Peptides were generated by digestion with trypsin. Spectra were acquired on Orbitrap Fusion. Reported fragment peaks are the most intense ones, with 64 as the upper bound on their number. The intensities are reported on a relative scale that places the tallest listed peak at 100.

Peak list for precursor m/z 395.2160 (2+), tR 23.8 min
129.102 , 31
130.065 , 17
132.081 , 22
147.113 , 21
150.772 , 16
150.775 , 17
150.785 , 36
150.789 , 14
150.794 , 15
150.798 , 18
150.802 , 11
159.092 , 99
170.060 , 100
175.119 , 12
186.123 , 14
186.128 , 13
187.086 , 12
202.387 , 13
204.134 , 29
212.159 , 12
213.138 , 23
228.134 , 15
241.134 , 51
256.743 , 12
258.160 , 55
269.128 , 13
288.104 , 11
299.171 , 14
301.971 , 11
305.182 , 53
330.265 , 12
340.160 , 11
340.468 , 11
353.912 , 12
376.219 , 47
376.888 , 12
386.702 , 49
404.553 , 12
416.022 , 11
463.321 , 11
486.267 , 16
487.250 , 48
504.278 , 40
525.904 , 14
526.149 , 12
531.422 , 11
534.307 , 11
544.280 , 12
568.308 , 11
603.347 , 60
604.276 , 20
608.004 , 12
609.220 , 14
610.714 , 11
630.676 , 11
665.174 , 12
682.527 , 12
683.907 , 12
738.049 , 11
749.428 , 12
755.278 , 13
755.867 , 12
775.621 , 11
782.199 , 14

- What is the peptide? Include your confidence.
  WVQATGK, 0.99

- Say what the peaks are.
  y1-H2O 129.102
y1 147.113
imm W 159.092
y2-H2O 186.123
y2 204.134
a2 258.160
VQA internal 299.171
y3 305.182
y4 376.219
parent-NH3 2+ 386.702
y5-H2O 486.267
y5-NH3 487.250
y5 504.278
y6 603.347

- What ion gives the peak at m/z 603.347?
  The ion at m/z 603.347 is y6, corresponding to the last 6 residues (VQATGK), charge 1+.